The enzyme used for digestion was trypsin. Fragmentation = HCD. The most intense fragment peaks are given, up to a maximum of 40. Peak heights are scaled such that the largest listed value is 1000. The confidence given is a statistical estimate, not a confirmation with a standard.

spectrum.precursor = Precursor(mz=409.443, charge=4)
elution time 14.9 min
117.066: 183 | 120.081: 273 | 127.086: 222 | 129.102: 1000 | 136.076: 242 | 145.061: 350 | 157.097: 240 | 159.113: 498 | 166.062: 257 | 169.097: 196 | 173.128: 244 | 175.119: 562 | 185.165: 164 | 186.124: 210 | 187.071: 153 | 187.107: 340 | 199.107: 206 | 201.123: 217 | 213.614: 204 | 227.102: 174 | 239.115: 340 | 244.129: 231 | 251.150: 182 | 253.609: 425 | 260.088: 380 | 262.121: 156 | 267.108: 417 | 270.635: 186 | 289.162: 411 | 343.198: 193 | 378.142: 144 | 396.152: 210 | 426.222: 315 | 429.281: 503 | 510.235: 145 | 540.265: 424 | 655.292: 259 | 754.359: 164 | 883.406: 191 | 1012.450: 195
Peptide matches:
#1 LSGDIHEEVDNHNR: 99%
Modified residues: none; Formula: C66H103N23O26; Theoretical neutral mass: 1633.7445 Da; Cleavages seen: 9 of 13; Precursor neutral mass: 1633.743 Da
Fragment ions:
117.066: 183 ? | 120.081: 273 ? | 127.086: 222 ? | 129.102: 1000 ? | 136.076: 242 ? | 145.061: 350 ? | 157.097: 240 ? | 159.113: 498 ? | 166.062: 257 ? | 169.097: 196 ? | 173.128: 244 a2+ | 175.119: 562 y1+ | 185.165: 164 ? | 186.124: 210 ? | 187.071: 153 ? | 187.107: 340 ? | 199.107: 206 ? | 201.123: 217 b2+ | 213.614: 204 y3++ | 227.102: 174 ? | 239.115: 340 ? | 244.129: 231 ? | 251.150: 182 ? | 253.609: 425 ? | 260.088: 380 internal SGD | 262.121: 156 y4-NH3++ | 267.108: 417 ? | 270.635: 186 y4++ | 289.162: 411 y2+ | 343.198: 193 ? | 378.142: 144 internal HEE-H2O | 396.152: 210 internal HEE | 426.222: 315 y3+ | 429.281: 503 ? | 510.235: 145 ? | 540.265: 424 y4+ | 655.292: 259 y5+ | 754.359: 164 y6+ | 883.406: 191 y7+ | 1012.450: 195 y8+